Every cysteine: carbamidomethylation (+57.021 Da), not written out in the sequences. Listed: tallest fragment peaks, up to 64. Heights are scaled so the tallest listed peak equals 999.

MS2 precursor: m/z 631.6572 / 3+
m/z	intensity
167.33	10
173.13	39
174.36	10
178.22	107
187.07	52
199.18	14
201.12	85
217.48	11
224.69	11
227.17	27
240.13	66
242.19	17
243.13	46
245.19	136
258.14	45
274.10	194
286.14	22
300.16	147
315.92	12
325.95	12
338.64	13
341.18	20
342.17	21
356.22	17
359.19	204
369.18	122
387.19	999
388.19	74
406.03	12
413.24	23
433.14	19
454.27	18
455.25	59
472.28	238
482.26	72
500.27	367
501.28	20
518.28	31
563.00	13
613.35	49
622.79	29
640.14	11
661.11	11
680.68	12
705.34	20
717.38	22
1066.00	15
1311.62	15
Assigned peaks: none made
Top candidate: unassigned

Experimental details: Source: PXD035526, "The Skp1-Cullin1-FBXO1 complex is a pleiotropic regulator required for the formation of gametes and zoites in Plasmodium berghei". Sample species: Plasmodium berghei anka. Formaldehyde-fixed parasites lysed in RIPA, anti-HA magnetic bead immunoprecipitation, on-bead urea reduction/alkylation and trypsin digestion, C18 desalting; nanoLC-ESI-MS/MS DDA on Q Exactive Plus or Orbitrap Fusion Lumos, 90 min C18 gradient. Experimental condition: strain: ANKA; extract: anti-HA co-immunoprecipitation. Fragment tolerance: 0.5 m/z.